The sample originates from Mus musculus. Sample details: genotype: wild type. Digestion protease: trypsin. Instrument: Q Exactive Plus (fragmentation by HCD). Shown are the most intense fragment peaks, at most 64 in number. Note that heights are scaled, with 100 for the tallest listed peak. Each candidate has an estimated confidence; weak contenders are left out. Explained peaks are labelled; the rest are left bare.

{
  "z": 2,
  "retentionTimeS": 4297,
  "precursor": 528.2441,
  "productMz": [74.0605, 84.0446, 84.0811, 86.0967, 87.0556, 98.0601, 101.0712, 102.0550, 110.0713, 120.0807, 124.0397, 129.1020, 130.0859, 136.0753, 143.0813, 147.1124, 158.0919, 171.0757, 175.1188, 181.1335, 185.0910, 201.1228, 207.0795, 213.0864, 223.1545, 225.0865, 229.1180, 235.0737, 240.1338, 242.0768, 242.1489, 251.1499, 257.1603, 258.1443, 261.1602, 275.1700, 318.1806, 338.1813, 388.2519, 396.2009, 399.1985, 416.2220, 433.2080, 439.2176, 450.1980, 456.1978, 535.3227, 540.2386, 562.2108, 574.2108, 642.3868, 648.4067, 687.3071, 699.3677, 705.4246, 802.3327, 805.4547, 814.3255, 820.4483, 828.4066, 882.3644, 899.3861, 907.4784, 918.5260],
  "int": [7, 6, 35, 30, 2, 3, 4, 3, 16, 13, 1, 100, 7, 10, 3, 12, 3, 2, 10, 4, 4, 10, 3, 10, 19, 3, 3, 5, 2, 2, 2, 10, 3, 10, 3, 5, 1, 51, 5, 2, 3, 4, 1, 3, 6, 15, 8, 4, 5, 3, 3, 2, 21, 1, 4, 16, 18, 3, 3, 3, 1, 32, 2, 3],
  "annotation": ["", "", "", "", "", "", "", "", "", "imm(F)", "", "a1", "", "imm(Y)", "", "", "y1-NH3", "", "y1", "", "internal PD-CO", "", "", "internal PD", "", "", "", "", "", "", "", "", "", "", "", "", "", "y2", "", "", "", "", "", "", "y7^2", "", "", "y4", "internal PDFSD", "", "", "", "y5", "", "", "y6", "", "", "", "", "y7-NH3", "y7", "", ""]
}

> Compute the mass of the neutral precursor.
1054.474 Da, where the mass equals 2 times (m/z − 1.00728).

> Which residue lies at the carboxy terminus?
Arginine, symbol R.

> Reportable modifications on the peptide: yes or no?
Yes, it has carbamidomethylation on the N-terminus.

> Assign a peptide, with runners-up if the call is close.
(+57.02)-VPDFSDYR 90%